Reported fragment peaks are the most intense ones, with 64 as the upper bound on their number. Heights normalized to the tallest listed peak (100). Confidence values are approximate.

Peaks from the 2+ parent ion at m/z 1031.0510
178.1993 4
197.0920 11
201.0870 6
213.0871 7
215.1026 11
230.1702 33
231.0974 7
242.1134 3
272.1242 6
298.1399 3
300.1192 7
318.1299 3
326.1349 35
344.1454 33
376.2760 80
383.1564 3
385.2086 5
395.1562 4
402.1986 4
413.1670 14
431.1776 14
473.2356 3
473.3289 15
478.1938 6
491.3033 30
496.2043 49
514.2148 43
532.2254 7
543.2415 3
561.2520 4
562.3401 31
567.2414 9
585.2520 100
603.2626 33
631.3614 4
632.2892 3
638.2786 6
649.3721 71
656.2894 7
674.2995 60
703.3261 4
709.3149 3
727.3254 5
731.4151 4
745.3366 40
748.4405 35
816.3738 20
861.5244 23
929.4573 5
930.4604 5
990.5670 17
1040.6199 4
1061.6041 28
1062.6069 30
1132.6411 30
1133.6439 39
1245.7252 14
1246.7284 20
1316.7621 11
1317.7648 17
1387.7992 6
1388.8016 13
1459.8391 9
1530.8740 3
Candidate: (+42.01)-ATESTAAAAIAAELVSADK(+229.16)
Estimated confidence: 99%
PTMs: acetylation on the N-terminus and a TMT 6/10/11-plex tag on K19; Theoretical neutral mass: 2060.0840 Da; Precursor mass error: +1.7 ppm; Intensity explained: 87%; Cleavages seen: 17 of 18; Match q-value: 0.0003; Source protein: Nuclear autoantigenic sperm protein (Nasp, Q99MD9); Protein positions: 2-20; Measured neutral mass: 2060.087 Da; Residues the ladder does not order: A1-T2
Peak labels: {"197.0920": "b2-H2O", "201.0870": "internal-AE", "213.0871": "internal-TE-H2O", "215.1026": "b2", "230.1702": "cleaved tag", "231.0974": "internal-TE", "272.1242": "internal-AAE", "300.1192": "internal-TES-H2O", "318.1299": "internal-TES", "326.1349": "b3-H2O", "344.1454": "b3", "376.2760": "y1", "385.2086": "internal-IAAE", "413.1670": "b4-H2O", "431.1776": "b4", "491.3033": "y2", "514.2148": "b5-H2O", "532.2254": "b5", "562.3401": "y3", "585.2520": "b6-H2O", "603.2626": "b6", "631.3614": "y4-H2O", "649.3721": "y4", "656.2894": "b7-H2O", "674.2995": "b7", "727.3254": "b8-H2O", "731.4151": "y5-NH3", "745.3366": "b8", "748.4405": "y5", "816.3738": "b9", "861.5244": "y6", "929.4573": "b10", "930.4604": "b10 13C", "990.5670": "y7", "1061.6041": "y8", "1062.6069": "y8 13C", "1132.6411": "y9", "1133.6439": "y9 13C", "1245.7252": "y10", "1246.7284": "y10 13C", "1316.7621": "y11", "1317.7648": "y11 13C", "1387.7992": "y12"}

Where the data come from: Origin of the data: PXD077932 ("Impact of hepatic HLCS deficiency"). This sample is of Mus musculus origin. Conditions of this sample: run type: fraction series; material: liver; genotype: Hlcs floxed; time: 24 h fasted; tmt mix: eGFP-injected control and iCre-injected Hlcs liver knockout; fraction: 17. Enzyme used for proteolysis: trypsin. Instrument: Orbitrap Fusion Lumos (fragmentation by HCD).